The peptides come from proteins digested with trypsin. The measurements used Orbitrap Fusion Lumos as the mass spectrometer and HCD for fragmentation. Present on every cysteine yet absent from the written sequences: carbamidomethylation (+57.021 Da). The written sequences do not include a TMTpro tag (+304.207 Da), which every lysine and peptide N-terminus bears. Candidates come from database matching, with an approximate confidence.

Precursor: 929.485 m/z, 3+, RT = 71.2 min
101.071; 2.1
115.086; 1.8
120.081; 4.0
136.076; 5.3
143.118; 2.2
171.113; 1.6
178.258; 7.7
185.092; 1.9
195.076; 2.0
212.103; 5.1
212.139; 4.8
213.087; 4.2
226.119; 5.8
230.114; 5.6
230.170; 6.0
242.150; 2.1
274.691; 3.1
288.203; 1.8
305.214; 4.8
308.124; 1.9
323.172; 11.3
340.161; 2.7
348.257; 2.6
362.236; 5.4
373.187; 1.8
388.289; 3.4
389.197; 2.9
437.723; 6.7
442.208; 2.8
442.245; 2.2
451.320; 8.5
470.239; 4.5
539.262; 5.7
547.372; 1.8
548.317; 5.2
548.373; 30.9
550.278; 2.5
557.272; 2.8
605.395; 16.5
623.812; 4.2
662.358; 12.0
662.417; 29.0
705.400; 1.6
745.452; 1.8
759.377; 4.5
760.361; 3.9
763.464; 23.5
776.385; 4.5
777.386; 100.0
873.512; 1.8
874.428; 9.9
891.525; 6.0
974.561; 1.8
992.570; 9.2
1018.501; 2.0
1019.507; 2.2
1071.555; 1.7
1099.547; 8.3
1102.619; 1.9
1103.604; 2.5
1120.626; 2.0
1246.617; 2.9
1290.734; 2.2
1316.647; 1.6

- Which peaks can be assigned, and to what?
  451.32 y1, 548.37 y2, 274.69 y2 2+, 605.40 y3, 662.42 y4, 763.46 y5, 891.53 y6, 992.57 y7, 1120.63 y8, 1290.73 y10, 362.24 b1, 548.32 b2, 662.36 b3, 777.39 b4, 1099.55 b7, 1246.62 b8, 745.45 y5-H2O, 873.51 y6-H2O, 974.56 y7-H2O, 1102.62 y8-H2O, 1103.60 y8-NH3, 759.38 b4-H2O, 760.36 b4-NH3, 1071.56 a7, 143.12 internal-GL-CO, 171.11 internal-GL, 185.09 internal-DP-CO, 212.10 internal-GGP, 213.09 internal-DP, 226.12 internal-PQ, 230.11 internal-QT, 242.15 internal-LQ, 308.12 internal-SYG, 323.17 internal-PPQ, 373.19 internal-PQF, 470.24 internal-PPQF, 557.27 internal-PPQFS, 101.07 imm Q, 120.08 imm F, 136.08 imm Y, 305.21 whole tag

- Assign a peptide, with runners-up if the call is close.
  GWNDPPQFSYGLQTQTGGPK (confident)

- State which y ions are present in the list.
  y1, y2, y3, y4, y5, y6, y7, y8 and y10.

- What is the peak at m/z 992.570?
  m/z 992.570: y7, the last 7 residues (TQTGGPK), charge 1+.

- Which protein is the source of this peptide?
  Steroid receptor RNA activator 1 (Sra1, Q80VJ2), residues 14 to 33.